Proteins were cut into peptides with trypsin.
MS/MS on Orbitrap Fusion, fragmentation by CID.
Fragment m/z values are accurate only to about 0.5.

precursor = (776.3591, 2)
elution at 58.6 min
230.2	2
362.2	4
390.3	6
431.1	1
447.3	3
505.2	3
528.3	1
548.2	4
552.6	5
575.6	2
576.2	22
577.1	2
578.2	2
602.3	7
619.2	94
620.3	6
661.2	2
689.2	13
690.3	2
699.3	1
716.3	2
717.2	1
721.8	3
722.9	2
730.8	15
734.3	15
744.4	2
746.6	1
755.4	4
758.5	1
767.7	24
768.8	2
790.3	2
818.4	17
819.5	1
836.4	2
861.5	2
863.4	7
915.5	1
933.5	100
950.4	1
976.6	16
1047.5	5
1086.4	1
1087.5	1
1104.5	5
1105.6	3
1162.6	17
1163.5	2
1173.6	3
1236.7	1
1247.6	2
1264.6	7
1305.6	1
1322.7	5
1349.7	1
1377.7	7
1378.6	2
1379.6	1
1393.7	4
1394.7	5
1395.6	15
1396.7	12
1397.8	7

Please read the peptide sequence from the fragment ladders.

The precursor, m/z 776.3591 with charge state 2+, has neutral mass 1550.704 Da.

Start at 19.018 (water plus a proton) and follow the y series from the C-terminus:
y 505.2: +486.2 = a mass that would fit E + K(+229.16)
y 619.2: +114.0 = N
y 734.3: +115.1 = D
y 863.4: +129.1 = E
y 976.6: +113.2 = L/I
y 1162.6: +186.0 = a mass that would fit W, or A + D, or E + G, or S + V
MH+ exceeds the last y ion by 389.1, corresponding to C(+57.02) with the terminal +229.16

b series from the N-terminal end, starting value H+ (1.007):
b1 390.3: +389.3 = C(+57.02) with the terminal +229.16
b2 447.3: +57.0 = G
b3 576.2: +128.9 = E
b4 689.2: +113.0 = L/I
b5 818.4: +129.2 = E
b6 933.5: +115.1 = D
b7 1047.5: +114.0 = N
b8 1104.5: +57.0 = G
b9 1264.6: +160.1 = C(+57.02)
b10 1377.7: +113.1 = L/I
(MH+ - H2O) less the final b ion: 156.0 = R

The spectrum matches (+229.16)-C(+57.02)GEIEDNGC(+57.02)IR, whose calculated mass is 1550.702 Da. The mass differences alone cannot distinguish L from I.

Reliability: near certain
Fragment assignments: b6 = 933.5, y5 = 619.2, precursor-H2O(2+) = 767.7, b3 = 576.2, b5 = 818.4, y10 = 1162.6, y8 = 976.6, y6 = 734.3, b4 = 689.2, b9 = 1264.6, y5-NH3 = 602.3, y7 = 863.4, b10 = 1377.7, y5 iso1 = 620.3, b1 = 390.3, b8 = 1104.5, b7 = 1047.5, a1 = 362.2, a3 = 548.2, y4 = 505.2, b2 = 447.3, b9-NH3 = 1247.6, y10 iso1 = 1163.5, b10 iso1 = 1378.6, b3 iso1 = 577.1, b4 iso1 = 690.3, b5 iso1 = 819.5